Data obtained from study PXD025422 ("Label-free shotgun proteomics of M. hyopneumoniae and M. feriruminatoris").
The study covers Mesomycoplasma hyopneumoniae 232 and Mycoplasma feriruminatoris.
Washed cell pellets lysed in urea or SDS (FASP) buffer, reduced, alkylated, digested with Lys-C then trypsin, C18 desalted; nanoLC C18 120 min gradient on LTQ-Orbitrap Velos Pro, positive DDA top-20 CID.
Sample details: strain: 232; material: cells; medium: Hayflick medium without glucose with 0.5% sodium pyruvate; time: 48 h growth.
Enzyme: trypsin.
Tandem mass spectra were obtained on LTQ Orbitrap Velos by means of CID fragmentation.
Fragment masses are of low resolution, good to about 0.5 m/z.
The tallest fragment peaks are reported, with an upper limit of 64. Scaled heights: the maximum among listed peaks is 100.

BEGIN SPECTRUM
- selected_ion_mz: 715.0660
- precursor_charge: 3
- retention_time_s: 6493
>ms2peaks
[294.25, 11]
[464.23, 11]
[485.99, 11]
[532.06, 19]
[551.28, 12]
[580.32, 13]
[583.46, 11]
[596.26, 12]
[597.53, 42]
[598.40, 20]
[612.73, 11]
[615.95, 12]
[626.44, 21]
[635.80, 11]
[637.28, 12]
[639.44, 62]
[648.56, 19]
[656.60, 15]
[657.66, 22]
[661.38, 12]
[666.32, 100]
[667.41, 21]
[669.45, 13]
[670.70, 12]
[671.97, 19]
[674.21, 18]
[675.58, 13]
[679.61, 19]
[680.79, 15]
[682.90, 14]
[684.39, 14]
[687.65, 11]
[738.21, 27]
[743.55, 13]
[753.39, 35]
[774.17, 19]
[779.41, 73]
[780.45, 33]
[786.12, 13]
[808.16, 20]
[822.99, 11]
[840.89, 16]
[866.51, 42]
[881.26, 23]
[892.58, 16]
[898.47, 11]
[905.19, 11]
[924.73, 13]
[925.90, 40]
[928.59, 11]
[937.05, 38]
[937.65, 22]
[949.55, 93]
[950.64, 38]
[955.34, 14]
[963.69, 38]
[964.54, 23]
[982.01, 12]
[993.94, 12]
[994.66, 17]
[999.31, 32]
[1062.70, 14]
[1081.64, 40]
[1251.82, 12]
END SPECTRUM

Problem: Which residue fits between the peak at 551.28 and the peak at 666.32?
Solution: The interval measures 115.04 and matches aspartate (D), residue mass 115.03.

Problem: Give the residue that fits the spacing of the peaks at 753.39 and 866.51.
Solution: For a gap of 113.12, the match is leucine or isoleucine (L/I), with residue mass 113.08.

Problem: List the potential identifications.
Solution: GVNPTQGVISQLGLIDSVAFK - 99%

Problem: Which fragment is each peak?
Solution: y2+ (294.25), y4+ (464.23), y10++ (532.06), y5+ (551.28), b6-NH3+ (580.32), b13++ (626.44), b7-NH3+ (637.28), y12++ (639.44), y6+ (666.32), y6+ M+1 (667.41), b14++ (682.90), b8+ (753.39), y15++ (774.17), y7+ (779.41), y7+ M+1 (780.45), b9+ (866.51), y8+ (892.58), b19++ (925.90), y18++ (937.05), y9+ (949.55), y9+ M+1 (950.64), y19++ (993.94), b20++ (999.31), y10+ (1062.70), b11+ (1081.64), b13+ (1251.82)